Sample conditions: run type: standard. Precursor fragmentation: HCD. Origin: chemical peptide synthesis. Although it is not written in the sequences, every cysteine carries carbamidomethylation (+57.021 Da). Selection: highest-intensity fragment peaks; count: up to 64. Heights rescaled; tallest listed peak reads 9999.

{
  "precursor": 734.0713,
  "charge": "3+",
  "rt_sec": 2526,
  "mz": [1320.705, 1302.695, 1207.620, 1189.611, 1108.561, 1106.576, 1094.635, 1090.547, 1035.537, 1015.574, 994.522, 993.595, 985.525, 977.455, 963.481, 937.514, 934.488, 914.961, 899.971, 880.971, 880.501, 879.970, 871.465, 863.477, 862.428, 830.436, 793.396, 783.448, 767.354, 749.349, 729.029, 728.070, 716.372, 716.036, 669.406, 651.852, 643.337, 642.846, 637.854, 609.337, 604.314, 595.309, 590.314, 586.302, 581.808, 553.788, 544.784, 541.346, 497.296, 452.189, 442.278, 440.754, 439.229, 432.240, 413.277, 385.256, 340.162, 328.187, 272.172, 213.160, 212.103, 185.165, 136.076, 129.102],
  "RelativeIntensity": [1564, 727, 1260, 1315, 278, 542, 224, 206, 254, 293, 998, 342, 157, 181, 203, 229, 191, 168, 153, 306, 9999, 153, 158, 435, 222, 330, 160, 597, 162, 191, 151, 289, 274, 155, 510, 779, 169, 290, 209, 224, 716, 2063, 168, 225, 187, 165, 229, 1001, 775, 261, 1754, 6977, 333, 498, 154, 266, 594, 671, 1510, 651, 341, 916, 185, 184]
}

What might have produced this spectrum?
VLDLSDKYTATLPNQVGIPR 99%

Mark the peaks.
imm(Y) = 136.076, a2 = 185.165, int PN = 212.103, b2 = 213.160, y2 = 272.172, b3 = 328.187, int PNQ = 340.162, y3 = 385.256, y8-17^2 = 432.240, int PNQV = 439.229, y8^2 = 440.754, y4 = 442.278, y9^2 = 497.296, y5 = 541.346, b10-18^2 = 544.784, b10^2 = 553.788, b11-18^2 = 595.309, b11^2 = 604.314, int PNQVGI = 609.337, b12-18^2 = 651.852, y6 = 669.406, precursor-18^3 = 728.070, y7 = 783.448, b15^2 = 830.436, y8-17 = 863.477, b16^2 = 879.970, y8 = 880.501, b17-17^2 = 899.971, b8 = 934.488, y18-18^2 = 985.525, y18^2 = 994.522, b9 = 1035.537, y10 = 1094.635, b10 = 1106.576, b11-18 = 1189.611, b11 = 1207.620, b12-18 = 1302.695, b12 = 1320.705